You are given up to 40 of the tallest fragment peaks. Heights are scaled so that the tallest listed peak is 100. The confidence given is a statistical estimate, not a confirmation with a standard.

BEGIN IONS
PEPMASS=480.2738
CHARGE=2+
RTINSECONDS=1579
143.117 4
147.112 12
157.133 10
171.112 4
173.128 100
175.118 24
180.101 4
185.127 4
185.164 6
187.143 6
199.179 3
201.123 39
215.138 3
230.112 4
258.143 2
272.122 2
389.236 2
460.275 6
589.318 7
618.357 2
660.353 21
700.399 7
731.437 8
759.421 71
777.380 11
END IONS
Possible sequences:
  TVVAEALQ(+0.98)K | 98%
Mods: deamidation on Q8
Monoisotopic mass: 958.5335 Da
Error: -0.5 ppm
Intensity explained: 79%
Cleavages seen: 6 of 8
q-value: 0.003
Residues whose order the peaks leave open: T1-V2, L7-Q8
Assigned peaks: y1 at 147.112 | y3 at 389.236 | y4 at 460.275 | y5 at 589.318 | y6 at 660.353 | y7 at 759.421 | b2 at 201.123 | y2-H2O at 258.143 | a2 at 173.128 | int VA-CO at 143.117 | int AL-CO at 157.133 | int VA at 171.112 | int AL at 185.127 | int AEA at 272.122

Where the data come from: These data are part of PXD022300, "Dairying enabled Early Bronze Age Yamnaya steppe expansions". Calculus decalcified in EDTA; proteins digested with trypsin by filter-aided sample preparation or SP3; C18 StageTip cleanup; nanoLC-MS/MS on a C18 HSS T3 column, data-dependent HCD on a Q Exactive HF or a Q Exactive. The sample: organism: Homo sapiens; material: dental calculus (ancient). The protein sample was treated with trypsin for digestion. Mass spectrometer: Q Exactive HF.